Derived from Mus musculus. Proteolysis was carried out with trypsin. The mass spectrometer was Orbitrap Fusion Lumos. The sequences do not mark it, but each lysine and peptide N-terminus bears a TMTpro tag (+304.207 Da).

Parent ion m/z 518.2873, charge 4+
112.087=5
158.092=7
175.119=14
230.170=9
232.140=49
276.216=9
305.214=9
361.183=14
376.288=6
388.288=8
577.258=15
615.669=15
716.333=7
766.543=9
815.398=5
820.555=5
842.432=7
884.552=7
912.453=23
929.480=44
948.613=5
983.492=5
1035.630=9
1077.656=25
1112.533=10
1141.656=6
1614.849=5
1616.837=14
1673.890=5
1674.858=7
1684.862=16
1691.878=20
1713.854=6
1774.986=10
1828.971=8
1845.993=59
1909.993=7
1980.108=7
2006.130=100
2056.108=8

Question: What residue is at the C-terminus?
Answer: Residue: arginine (R).

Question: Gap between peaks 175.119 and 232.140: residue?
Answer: They sit 57.021 apart, and that matches glycine (G) (residue mass 57.021).

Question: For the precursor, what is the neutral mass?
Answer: First m/z − 1.00728, then × 4: 2069.120 Da.

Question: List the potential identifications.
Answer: M[Oxidation]KQEPVRSEEGR
Match probability: 99%
Other candidates: none

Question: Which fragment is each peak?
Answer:
  112.087 immonium R-NH3
  158.092 y1-NH3
  175.119 y1
  232.140 y2
  305.214 whole tag
  361.183 y3
  577.258 y5
  716.333 y6-NH3
  815.398 y7-NH3
  820.555 b2-CH4SO
  884.552 b2
  912.453 y8-NH3
  929.480 y8
  948.613 b3-CH4SO
  1077.656 b4-CH4SO
  1141.656 b4
  1774.986 b10-CH4SO

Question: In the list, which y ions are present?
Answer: y1, y2, y3, y5 and y8.

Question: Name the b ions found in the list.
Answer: b2 and b4.